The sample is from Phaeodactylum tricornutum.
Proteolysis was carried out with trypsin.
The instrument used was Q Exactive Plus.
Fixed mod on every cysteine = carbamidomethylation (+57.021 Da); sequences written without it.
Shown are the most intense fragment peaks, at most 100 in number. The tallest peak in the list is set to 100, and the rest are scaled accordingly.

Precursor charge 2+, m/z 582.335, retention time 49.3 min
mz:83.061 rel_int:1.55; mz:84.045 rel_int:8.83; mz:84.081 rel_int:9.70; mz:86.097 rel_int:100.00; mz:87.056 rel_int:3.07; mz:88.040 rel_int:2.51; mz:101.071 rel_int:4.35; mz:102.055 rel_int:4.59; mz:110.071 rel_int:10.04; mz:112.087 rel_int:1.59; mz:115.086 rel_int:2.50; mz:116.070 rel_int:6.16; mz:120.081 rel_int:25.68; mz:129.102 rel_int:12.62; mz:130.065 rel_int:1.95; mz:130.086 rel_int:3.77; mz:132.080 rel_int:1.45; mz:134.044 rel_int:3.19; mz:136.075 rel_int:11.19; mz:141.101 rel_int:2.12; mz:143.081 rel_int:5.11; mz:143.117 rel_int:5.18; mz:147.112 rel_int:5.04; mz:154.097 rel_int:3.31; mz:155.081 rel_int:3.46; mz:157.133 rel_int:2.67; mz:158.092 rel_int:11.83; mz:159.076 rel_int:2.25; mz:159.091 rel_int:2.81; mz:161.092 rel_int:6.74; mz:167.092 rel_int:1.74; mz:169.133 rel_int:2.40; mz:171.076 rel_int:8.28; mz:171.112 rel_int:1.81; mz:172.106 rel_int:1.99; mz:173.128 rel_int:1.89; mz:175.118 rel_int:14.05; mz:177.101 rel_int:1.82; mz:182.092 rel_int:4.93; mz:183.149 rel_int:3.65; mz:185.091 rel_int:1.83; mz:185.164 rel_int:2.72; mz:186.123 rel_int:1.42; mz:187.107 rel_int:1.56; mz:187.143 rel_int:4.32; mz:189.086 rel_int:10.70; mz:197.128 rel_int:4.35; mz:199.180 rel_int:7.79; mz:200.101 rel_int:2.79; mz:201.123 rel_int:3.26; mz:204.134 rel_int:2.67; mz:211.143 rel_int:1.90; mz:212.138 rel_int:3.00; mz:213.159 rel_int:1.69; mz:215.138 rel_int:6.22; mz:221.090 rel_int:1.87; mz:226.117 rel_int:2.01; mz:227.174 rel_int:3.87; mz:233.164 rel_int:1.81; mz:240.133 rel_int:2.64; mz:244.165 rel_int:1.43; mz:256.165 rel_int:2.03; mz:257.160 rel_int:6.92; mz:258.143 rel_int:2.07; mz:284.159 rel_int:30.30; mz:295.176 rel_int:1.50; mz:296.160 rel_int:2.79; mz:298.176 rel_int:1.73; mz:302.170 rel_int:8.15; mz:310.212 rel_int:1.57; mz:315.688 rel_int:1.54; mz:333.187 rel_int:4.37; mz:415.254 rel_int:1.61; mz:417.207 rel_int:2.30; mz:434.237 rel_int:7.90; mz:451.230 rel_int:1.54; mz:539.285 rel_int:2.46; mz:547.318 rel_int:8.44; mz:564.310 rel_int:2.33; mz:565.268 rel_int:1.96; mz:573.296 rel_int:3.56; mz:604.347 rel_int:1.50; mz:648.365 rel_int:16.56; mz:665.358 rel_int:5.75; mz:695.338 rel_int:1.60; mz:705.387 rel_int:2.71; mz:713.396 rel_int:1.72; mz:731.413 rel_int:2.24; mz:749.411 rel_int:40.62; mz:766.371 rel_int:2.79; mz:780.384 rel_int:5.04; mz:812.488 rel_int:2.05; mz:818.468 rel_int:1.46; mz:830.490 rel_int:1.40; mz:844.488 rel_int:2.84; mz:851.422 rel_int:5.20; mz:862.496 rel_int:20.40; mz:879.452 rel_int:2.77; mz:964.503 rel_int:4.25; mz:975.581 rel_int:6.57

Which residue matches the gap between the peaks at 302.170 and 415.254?
Gap 113.084: leucine or isoleucine (L/I), residue mass 113.084.

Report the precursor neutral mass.
1162.655 Da. Working: subtract the proton mass 1.00728 from the m/z, then multiply by 2.

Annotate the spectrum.
175.118 is y1; 333.187 is y3; 434.237 is y4; 547.318 is y5; 648.365 is y6; 749.411 is y7; 862.496 is y8; 975.581 is y9; 189.086 is b2; 302.170 is b3; 415.254 is b4; 158.092 is y1-NH3; 417.207 is y4-NH3; 844.488 is y8-H2O; 171.076 is b2-H2O; 284.159 is b3-H2O; 161.092 is a2; 159.076 is internal-TG; 187.143 is internal-TL-CO; 197.128 is internal-TL-H2O; 199.180 is internal-LL-CO; 215.138 is internal-TL; 227.174 is internal-LL; 86.097 is immonium L/I; 112.087 is immonium R-NH3

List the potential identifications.
STLLTTLTGTR
Chance of being right: 0.99

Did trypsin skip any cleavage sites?
None.

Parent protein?
OBG-type G domain-containing protein (PTTT1_LOCUS17047, A0A8J9T3K8), residues 37 to 47.

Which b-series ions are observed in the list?
b2, b3 and b4.

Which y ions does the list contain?
y1, y3, y4, y5, y6, y7, y8 and y9.